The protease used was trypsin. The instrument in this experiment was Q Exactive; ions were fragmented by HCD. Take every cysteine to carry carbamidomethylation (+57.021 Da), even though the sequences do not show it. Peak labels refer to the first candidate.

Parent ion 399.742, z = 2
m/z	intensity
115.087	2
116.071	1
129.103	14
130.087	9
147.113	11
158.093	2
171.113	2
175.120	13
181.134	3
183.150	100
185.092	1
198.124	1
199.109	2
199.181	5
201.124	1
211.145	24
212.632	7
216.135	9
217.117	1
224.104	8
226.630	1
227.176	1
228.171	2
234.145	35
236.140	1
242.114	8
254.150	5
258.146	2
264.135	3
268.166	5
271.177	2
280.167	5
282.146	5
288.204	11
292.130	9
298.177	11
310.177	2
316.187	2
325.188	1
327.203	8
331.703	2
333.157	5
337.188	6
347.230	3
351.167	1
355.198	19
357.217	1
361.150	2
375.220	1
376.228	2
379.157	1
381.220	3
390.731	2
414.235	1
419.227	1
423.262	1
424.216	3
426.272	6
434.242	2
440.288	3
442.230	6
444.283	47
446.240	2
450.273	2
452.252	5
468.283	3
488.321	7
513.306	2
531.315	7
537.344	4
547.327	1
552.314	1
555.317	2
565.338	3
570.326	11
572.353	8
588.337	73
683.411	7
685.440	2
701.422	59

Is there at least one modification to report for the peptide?
No reportable modification.

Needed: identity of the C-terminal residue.
Lysine (K).

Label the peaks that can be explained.
y1 = 147.113, y2 = 234.145, y3 = 347.230, y4 = 444.283, y5 = 531.315, y6 = 588.337, y7 = 701.422, b2 = 211.145, b3 = 268.166, b4 = 355.198, b5 = 452.252, b6 = 565.338, y1-H2O = 129.103, y1-NH3 = 130.087, y2-H2O = 216.135, y2-NH3 = 217.117, y4-H2O = 426.272, y5-H2O = 513.306, y6-H2O = 570.326, y7-H2O = 683.411, b4-H2O = 337.188, b5-H2O = 434.242, b6-H2O = 547.327, a2 = 183.150, a4 = 327.203, a6 = 537.344, parent-H2O^2+ = 390.731, int. LG = 171.113, int. SP = 185.092, int. LS = 201.124, int. GSP-H2O = 224.104, int. GSP = 242.114, int. LGS = 258.146, int. SPL-H2O = 280.167, int. SPL = 298.177

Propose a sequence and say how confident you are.
PLGSPLSK, probability 99%

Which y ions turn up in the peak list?
y1, y2, y3, y4, y5, y6 and y7.